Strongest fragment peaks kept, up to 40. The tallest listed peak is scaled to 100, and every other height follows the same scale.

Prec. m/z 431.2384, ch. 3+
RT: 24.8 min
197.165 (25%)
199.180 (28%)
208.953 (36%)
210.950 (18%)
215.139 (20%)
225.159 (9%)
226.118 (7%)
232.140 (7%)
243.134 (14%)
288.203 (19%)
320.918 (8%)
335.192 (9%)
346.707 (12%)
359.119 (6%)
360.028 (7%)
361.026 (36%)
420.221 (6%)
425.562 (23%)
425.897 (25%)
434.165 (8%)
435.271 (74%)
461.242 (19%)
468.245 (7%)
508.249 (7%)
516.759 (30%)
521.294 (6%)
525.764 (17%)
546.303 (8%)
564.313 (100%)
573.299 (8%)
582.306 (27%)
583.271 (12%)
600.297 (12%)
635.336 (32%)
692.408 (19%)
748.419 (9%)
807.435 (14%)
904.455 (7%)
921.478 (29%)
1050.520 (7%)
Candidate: KIENDKEFLR
Conf.: 0.99
Could also be: nothing close
Mods: none
Elemental formula: C57H94N16O18
Monoisotopic mass: 1290.6932 Da
Bond coverage: 8 of 9
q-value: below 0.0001
Protein match: Early meiotic induction protein 1 (CTHT_0007440, G0RYP7)
Organism: Chaetomium thermophilum
Order not fixed by the main ion series: L9-R10
Fragment matches: {"y4": 564.313, "y3": 435.271, "y8-H2O++": 516.759, "y7": 921.478, "y9++": 582.306, "prec-NH3+++ isotope": 425.897, "prec-NH3+++": 425.562, "internal IE-CO": 215.139, "y5": 692.408, "y7++": 461.242, "y2": 288.203, "y8++": 525.764, "y6": 807.435, "internal IE": 243.134, "b5-NH3": 583.271, "y5++": 346.707, "b5": 600.297, "b2-NH3": 225.159, "y9-H2O++": 573.299, "y4-H2O": 546.303, "y7-NH3": 904.455, "y8": 1050.520, "b4-NH3": 468.245, "internal END": 359.119, "b7-H2O++": 420.221}

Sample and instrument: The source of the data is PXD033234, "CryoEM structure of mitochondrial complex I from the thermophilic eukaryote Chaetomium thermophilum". Sample: Thermochaetoides thermophila. Proteins were cut into peptides with trypsin. Fragment spectra were generated by HCD and measured on Orbitrap Fusion Lumos.